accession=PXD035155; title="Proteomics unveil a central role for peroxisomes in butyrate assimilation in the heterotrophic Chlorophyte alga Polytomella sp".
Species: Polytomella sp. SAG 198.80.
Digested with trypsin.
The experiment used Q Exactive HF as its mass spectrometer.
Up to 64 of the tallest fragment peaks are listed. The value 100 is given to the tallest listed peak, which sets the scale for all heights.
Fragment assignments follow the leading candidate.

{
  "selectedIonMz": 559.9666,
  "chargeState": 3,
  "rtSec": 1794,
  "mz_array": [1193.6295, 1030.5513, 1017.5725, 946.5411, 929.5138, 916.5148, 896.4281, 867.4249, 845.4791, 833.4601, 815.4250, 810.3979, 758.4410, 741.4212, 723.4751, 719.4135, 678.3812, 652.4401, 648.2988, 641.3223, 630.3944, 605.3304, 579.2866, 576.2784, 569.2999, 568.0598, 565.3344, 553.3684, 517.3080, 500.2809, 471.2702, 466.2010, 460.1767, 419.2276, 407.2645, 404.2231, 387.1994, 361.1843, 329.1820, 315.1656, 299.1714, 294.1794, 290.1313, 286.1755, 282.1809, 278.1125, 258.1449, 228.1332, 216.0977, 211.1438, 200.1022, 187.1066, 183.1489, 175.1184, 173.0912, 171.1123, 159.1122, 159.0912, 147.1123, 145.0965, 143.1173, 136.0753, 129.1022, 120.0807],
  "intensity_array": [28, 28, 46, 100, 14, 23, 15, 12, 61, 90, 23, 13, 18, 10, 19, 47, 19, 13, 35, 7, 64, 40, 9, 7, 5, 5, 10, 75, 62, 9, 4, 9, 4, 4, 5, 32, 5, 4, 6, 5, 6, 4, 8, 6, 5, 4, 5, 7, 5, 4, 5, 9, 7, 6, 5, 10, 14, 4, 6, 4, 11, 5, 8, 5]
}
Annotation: 175.1184 (y1) | 404.2231 (y3) | 517.3080 (y4) | 630.3944 (y5) | 758.4410 (y6) | 845.4791 (y7) | 916.5148 (y8) | 1030.5513 (y9) | 1193.6295 (y10) | 187.1066 (b2) | 286.1755 (b3) | 387.1994 (y3-NH3) | 500.2809 (y4-NH3) | 741.4212 (y6-NH3) | 159.1122 (a2) | 299.1714 (VAQ internal) | 329.1820 (SQL internal) | 136.0753 (immonium Y)
Proposed peptide: SVVAQYNASQLLTQR 99%
Formula: C72H120N22O24
Bonds covered: 11 of 14
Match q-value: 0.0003
Order taken from the database: S1-V2, A4-Q5, T13-Q14